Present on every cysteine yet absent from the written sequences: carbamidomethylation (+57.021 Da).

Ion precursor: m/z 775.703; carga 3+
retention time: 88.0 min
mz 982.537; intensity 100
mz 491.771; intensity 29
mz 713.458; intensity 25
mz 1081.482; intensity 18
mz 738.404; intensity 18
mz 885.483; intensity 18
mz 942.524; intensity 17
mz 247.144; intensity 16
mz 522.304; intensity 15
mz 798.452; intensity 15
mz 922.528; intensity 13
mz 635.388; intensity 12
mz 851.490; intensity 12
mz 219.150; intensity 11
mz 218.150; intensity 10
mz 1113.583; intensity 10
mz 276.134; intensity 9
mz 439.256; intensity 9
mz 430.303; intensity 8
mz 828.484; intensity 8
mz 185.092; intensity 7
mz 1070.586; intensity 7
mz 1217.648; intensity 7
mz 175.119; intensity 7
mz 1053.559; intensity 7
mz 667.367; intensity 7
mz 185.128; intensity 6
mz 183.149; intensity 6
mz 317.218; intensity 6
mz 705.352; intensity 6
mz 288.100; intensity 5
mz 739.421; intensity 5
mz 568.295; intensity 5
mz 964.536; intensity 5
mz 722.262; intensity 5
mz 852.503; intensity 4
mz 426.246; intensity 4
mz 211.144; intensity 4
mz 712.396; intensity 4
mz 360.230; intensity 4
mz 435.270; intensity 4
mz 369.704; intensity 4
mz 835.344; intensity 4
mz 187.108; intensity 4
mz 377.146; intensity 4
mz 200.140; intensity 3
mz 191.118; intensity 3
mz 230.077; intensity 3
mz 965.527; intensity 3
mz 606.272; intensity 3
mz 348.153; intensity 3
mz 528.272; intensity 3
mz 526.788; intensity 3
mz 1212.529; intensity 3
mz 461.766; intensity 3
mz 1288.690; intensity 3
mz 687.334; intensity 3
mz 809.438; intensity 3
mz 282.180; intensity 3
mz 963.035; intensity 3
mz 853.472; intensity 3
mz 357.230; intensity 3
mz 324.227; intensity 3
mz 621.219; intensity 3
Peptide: VFITDEFNDMMPSYLSFIR (confident, 99%)
Mods: none; Monoisotopic mass: 2324.0857 Da; Share of listed intensity explained: 52%; Backbone bonds with an ion: 12 of 18; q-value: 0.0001; Protein: Heat shock protein 83 (PSYICH_LOCUS3744, A0A9P0CMD7); Protein's organism: Psylliodes chrysocephalus
Marked peaks: 175.12: y1; 185.09: int. PS; 219.15: a2; 230.08: int. ND; 247.14: b2; 348.15: int. PSY; 360.23: b3; 377.15: int. FND; 435.27: y3; 491.77: y8++; 522.30: y4; 635.39: y5; 687.33: b6-H2O; 705.35: b6; 798.45: y6; 885.48: y7; 964.54: y8-H2O; 982.54: y8; 1081.48: b9; 1113.58: y9; 1212.53: b10

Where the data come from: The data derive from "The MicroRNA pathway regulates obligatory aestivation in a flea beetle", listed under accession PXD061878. The sample is from Psylliodes chrysocephalus. Sample conditions: material: whole body, adult females (pool of 4). Enzyme used for proteolysis: trypsin. The spectra come from Q Exactive, and fragmentation was by HCD.